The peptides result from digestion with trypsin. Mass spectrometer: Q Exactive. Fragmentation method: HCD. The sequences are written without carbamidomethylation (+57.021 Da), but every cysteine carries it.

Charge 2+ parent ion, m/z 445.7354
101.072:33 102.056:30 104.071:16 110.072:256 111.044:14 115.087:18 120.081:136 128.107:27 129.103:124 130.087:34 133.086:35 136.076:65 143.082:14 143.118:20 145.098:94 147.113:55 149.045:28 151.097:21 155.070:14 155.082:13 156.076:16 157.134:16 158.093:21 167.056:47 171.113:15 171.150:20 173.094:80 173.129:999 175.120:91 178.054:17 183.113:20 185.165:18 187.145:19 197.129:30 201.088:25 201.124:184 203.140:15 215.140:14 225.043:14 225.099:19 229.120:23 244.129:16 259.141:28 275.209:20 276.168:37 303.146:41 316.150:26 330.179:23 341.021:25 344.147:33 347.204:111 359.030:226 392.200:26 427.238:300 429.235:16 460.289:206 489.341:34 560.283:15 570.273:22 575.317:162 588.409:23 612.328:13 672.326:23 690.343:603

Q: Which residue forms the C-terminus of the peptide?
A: That is arginine (R).

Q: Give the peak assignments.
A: 175.120: y1 +R, 276.168: y2 +T, 347.204: y3 +A, 460.289: y4 +L, 575.317: y5 +D, 690.343: y6 +D, 201.124: b2 +SL, 316.150: b3 +D, 158.093: y1-17, 259.141: y2-17, 330.179: y3-17, 672.326: y6-18, 183.113: b2-18, 173.129: a2, 145.098: AT-28 internal, 155.082: AT-18 internal, 173.094: AT internal, 229.120: LD internal, 344.147: LDD internal

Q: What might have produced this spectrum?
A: SLDDLATR 99%

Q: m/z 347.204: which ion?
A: The identity of the m/z 347.204 peak is y3: the last 3 residues (ATR), charge 1+.

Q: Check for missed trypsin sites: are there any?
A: No.

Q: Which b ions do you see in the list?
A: b2 and b3.

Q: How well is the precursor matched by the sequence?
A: The error is +6.4 ppm relative to the theoretical m/z of 445.7325.